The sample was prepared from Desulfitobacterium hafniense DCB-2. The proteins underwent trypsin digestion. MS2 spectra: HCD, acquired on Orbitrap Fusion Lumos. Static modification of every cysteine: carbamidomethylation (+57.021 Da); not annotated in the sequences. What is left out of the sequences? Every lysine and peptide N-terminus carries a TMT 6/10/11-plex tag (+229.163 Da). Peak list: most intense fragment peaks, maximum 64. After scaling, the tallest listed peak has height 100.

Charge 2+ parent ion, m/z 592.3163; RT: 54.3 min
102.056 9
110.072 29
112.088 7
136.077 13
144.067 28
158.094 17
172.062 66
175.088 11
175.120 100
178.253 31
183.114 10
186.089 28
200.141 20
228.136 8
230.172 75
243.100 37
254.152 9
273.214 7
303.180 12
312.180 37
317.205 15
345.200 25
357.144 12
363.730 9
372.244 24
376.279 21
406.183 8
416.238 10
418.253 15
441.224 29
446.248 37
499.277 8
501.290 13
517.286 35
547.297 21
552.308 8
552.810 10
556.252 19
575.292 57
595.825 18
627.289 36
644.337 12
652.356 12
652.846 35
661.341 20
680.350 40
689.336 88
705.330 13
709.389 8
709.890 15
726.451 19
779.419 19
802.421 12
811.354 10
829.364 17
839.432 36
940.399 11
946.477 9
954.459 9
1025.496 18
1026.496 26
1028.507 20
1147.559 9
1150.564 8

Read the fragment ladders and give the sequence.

The neutral mass calculated from the precursor m/z 592.3163 and charge 2+ is 1182.618 Da.

Stepping through the b ions from the N-terminus, beginning from a proton (1.007):
b1 345.200: +344.193 = D with the terminal +229.16
b2 416.238: +71.038 = A
b3 517.286: +101.048 = T
b4 680.350: +163.064 = Y
b5 779.419: +99.069 = V
Step from the final b ion to the whole peptide (MH+ - H2O): 386.20 = an unread stretch

What the steps support is DATYV[386.20]; they leave the rest open.

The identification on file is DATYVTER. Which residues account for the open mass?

TER accounts for the 386.20 gap (calc. 386.191).
Whole peptide: calculated 1182.608 Da, measured 1182.618.

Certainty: 0.99
Peak assignments: y1 (175.120), cleaved tag (230.172), b4 (680.350), y7 (839.432), b3 (517.286), b1 (345.200), b5 (779.419), y1-NH3 (158.094), a1 (317.205), imm Y (136.077), a4 (652.356), b2 (416.238), imm E (102.056), b3-H2O (499.277), imm R-NH3 (112.088)